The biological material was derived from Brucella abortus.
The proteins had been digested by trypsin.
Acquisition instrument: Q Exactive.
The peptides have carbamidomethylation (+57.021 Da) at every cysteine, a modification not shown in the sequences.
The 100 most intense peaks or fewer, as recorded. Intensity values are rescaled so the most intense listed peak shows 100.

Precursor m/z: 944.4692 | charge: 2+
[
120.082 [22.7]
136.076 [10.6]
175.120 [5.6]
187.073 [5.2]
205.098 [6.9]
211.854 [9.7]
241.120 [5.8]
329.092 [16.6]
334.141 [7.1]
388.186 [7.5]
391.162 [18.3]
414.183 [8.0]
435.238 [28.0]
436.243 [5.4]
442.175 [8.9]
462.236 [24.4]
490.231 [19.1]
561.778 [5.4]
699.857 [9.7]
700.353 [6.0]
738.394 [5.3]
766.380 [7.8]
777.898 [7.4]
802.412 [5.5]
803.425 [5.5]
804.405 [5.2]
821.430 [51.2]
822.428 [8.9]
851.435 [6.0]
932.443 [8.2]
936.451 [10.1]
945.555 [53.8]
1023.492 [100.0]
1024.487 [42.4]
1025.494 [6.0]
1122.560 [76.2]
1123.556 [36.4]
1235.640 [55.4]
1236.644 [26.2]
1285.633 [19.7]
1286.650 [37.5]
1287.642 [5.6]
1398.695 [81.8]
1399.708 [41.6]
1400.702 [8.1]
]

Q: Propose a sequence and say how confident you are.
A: GEFGVYLVSDGSNKPYR - 99%

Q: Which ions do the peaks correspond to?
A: y1 = 175.120, y3 = 435.238, y7 = 821.430, y8 = 936.451, y9 = 1023.492, y10 = 1122.560, y10^2 = 561.778, y11 = 1235.640, y12 = 1398.695, y12^2 = 699.857, y14^2 = 777.898, y15^2 = 851.435, b2 = 187.073, b3 = 334.141, b4 = 391.162, b5 = 490.231, b7 = 766.380, y7-H2O = 803.425, y7-NH3 = 804.405, a5 = 462.236, internal FG = 205.098, F immonium = 120.082, Y immonium = 136.076, y3 iso1 = 436.243, y12^2 iso1 = 700.353, y7 iso1 = 822.428, y9 iso1 = 1024.487, y9 iso2 = 1025.494, y10 iso1 = 1123.556, y11 iso1 = 1236.644, y12 iso1 = 1399.708, y12 iso2 = 1400.702

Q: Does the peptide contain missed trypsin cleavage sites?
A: It has none.

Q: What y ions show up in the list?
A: y1, y3, y7, y8, y9, y10, y11, y12, y14 and y15.

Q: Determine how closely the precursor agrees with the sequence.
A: The error is +4.0 ppm, given a calculated m/z of 944.4654.

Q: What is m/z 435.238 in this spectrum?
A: The ion y3 gives the peak at m/z 435.238; it corresponds to the last 3 residues (PYR), charge 1+.